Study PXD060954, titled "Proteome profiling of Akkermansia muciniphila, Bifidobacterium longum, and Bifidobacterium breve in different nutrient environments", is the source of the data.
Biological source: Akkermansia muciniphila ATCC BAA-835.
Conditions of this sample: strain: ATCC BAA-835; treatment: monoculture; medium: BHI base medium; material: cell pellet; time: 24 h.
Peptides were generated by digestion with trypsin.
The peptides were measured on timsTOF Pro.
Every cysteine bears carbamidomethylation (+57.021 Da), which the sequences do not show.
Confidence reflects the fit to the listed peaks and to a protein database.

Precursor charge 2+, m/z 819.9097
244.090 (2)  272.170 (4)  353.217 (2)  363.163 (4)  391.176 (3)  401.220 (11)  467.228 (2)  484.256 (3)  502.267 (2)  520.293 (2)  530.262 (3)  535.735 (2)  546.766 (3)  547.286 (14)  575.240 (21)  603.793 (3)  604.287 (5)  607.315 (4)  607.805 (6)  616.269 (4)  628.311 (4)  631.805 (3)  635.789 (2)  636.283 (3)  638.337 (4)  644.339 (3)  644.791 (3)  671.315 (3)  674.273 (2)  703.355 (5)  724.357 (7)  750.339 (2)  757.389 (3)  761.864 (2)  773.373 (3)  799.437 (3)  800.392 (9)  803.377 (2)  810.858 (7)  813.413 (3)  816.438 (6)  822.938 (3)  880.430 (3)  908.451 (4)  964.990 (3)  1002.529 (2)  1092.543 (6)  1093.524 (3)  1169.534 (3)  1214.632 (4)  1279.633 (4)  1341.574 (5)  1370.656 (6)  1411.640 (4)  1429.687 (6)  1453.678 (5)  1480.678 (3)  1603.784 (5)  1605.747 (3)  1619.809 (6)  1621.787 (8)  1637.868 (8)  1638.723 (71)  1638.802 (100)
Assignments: y2+ (272.170) | y3+ (401.220) | y4+ (530.262) | y6+ (724.357) | y8+ (908.451) | y10+ (1092.543) | y10++ (546.766) | y11++ (603.793) | b5+ (547.286) | b6+ (644.339) | b8-H2O+ (800.392)
Candidate peptides:
1. LATFNPSSPPPEEPR, near certain, 99%
Molecular formula: C73H111N19O24
Intensity explained: 15%
Bond coverage: 8 of 14
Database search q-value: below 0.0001
Source protein: histidine kinase (Amuc_1727, B2UMI9)
Location: 243-257
Organism: Akkermansia muciniphila
Residues whose order the peaks leave open: L1-F4, S8-P9, P14-R15